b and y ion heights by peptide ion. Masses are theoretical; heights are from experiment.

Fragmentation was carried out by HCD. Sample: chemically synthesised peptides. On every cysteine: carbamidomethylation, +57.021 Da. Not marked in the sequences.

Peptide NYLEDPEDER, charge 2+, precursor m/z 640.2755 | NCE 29
175.1190  0.04 y(1);
278.1135  0.40 b(2);
304.1616  0.24 y(2);
323.1456  0.02 y(5)(2+);
391.1976  0.31 b(3);
419.1885  0.04 y(3);
520.2402  0.02 b(4);
635.2672  0.01 b(5);
645.2839  1.00 y(5);
760.3108  0.30 y(6);
889.3534  0.56 y(7);
1002.4374  0.74 y(8)

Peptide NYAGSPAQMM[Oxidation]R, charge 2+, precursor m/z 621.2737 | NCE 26
175.1190  0.03 y(1);
278.1135  0.74 b(2);
322.1544  0.03 y(2);
349.1506  0.47 b(3);
375.1753  0.17 y(6)(2+);
406.1721  0.07 b(4);
418.6913  0.05 y(7)(2+);
447.2020  0.03 y(8)(2+);
453.1948  0.06 y(3);
482.7206  0.08 y(9)(2+);
493.2041  0.12 b(5);
564.2523  0.07 y(10)(2+);
581.2534  0.06 y(4);
652.2905  0.03 y(5);
749.3433  0.87 y(6);
836.3753  0.18 y(7);
893.3968  0.87 y(8);
964.4339  1.00 y(9)

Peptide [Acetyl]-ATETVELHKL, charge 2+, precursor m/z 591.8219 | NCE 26
132.1019  0.02 y(1);
215.1026  0.31 b(2);
260.1969  0.42 y(2);
344.1452  0.23 b(3);
369.7291  0.01 y(6)(2+);
397.2558  0.33 y(3);
420.2529  0.11 y(7)(2+);
445.1929  0.27 b(4);
484.7742  0.19 y(8)(2+);
510.3398  0.23 y(4);
535.2980  1.00 y(9)(2+);
544.2613  0.12 b(5);
639.3824  0.44 y(5);
673.3039  0.14 b(6);
738.4509  0.45 y(6);
786.3880  0.04 b(7);
839.4985  0.74 y(7);
923.4469  0.14 b(8);
968.5411  0.23 y(8);
1051.5419  0.03 b(9);
1069.5887  0.06 y(9)

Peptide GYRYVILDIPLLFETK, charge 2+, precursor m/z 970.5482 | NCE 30
147.1128  0.15 y(1);
248.1605  0.63 y(2);
377.2031  0.28 y(3);
490.7636  0.09 b(8)(2+);
524.2715  0.44 y(4);
547.3057  0.11 b(9)(2+);
595.8320  0.24 b(10)(2+);
637.3555  0.22 y(5);
639.3250  0.06 b(5);
652.3741  0.17 b(11)(2+);
708.9161  0.07 b(12)(2+);
750.4396  0.04 y(6);
752.4090  0.13 b(6);
782.4553  0.04 y(13)(2+);
847.4924  0.48 y(7);
865.4930  0.11 b(7);
960.5764  0.30 y(8);
980.5200  1.00 b(8);
1075.6034  0.09 y(9);
1093.6040  0.69 b(9);
1188.6875  0.07 y(10);
1190.6569  0.04 b(10);
1301.7715  0.06 y(11);
1303.7408  0.26 b(11);
1416.8250  0.30 b(12);
1563.9032  0.15 y(13);
1692.9359  0.17 b(14)

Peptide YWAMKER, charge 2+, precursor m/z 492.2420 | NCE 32
175.1190  0.07 y(1);
304.1616  0.02 y(2);
317.6707  0.03 y(5)(2+);
350.1499  0.14 b(2);
410.7104  0.17 y(6)(2+);
421.1870  0.04 b(3);
432.2565  0.08 y(3);
563.2970  0.21 y(4);
634.3341  1.00 y(5);
820.4134  0.18 y(6)

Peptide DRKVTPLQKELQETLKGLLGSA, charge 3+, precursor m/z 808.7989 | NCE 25
177.0870  0.20 y(2);
234.1084  0.20 y(3);
347.1925  0.31 y(4);
469.7745  0.11 b(8)(2+);
499.2987  0.11 b(4);
517.2980  0.18 y(6);
533.8220  0.45 b(9)(2+);
598.3433  0.69 b(10)(2+);
600.3464  0.16 b(5);
645.3930  0.24 y(7);
654.8853  1.00 b(11)(2+);
718.9146  0.64 b(12)(2+);
743.9274  0.16 y(14)(2+);
758.4771  0.13 y(8);
783.4359  0.58 b(13)(2+);
810.4832  0.11 b(7);
833.9598  0.38 b(14)(2+);
859.5247  0.25 y(9);
890.5018  0.67 b(15)(2+);
913.0251  0.09 y(17)(2+);
938.5418  0.18 b(8);
954.5493  0.42 b(16)(2+);
983.0600  0.11 b(17)(2+);
988.5673  0.35 y(10);
1039.6021  0.53 b(18)(2+);
1096.1440  0.35 b(19)(2+);
1116.6259  0.27 y(11);
1124.6548  0.16 b(20)(2+);
1229.7100  0.13 y(12)

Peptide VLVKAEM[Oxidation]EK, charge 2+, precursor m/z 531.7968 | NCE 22
147.1128  0.09 y(1);
213.1598  0.63 b(2);
312.2282  0.22 b(3);
376.1864  0.10 y(6)(2+);
423.1908  0.08 y(3);
425.7206  1.00 y(7)(2+);
482.2626  0.36 y(8)(2+);
552.2334  0.13 y(4);
623.2705  0.40 y(5);
640.4028  0.07 b(6);
751.3655  0.42 y(6);
850.4339  0.53 y(7);
916.4808  0.06 b(8)

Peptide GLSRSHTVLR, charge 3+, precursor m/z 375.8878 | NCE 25
171.1128  0.07 b(2);
175.1190  0.19 y(1);
244.6632  0.03 y(4)(2+);
288.2030  0.17 y(2);
313.1927  0.01 y(5)(2+);
319.6721  0.15 b(6)(2+);
370.1959  0.10 b(7)(2+);
387.2714  0.26 y(3);
414.2459  0.01 b(4);
419.7301  0.02 b(8)(2+);
434.7592  0.03 y(7)(2+);
478.2752  1.00 y(8)(2+);
488.3191  0.34 y(4);
501.2780  0.03 b(5);
534.8173  0.03 y(9)(2+);
638.3369  0.10 b(6);
712.4100  0.02 y(6)

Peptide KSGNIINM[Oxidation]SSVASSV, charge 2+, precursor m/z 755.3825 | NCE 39
118.0863  0.32 y(1);
205.1183  1.00 y(2);
216.1343  0.08 b(2);
292.1503  0.14 y(3);
364.2085  0.15 b(7)(2+);
387.1987  0.13 b(4);
437.7262  0.38 b(8)(2+);
500.2827  0.57 b(5);
613.3668  0.57 b(6);
727.4097  0.38 b(7);
874.4451  0.12 b(8);
961.4772  0.05 b(9);
1048.5092  0.17 b(10)

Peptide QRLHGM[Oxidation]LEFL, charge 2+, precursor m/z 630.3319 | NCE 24
132.1019  0.03 y(1);
279.1703  0.22 y(2);
285.1670  0.03 b(2);
370.1870  0.07 b(6)(2+);
398.2510  0.04 b(3);
408.2129  0.02 y(3);
426.7291  0.13 b(7)(2+);
491.2504  1.00 b(8)(2+);
521.2970  0.02 y(4);
535.3099  0.19 b(4);
564.7845  0.75 b(9)(2+);
592.3314  0.03 b(5);
725.3538  0.04 y(6);
739.3668  0.07 b(6);
852.4509  0.08 b(7);
862.4128  0.04 y(7);
975.4968  0.03 y(8);
981.4935  0.23 b(8);
1128.5619  0.02 b(9)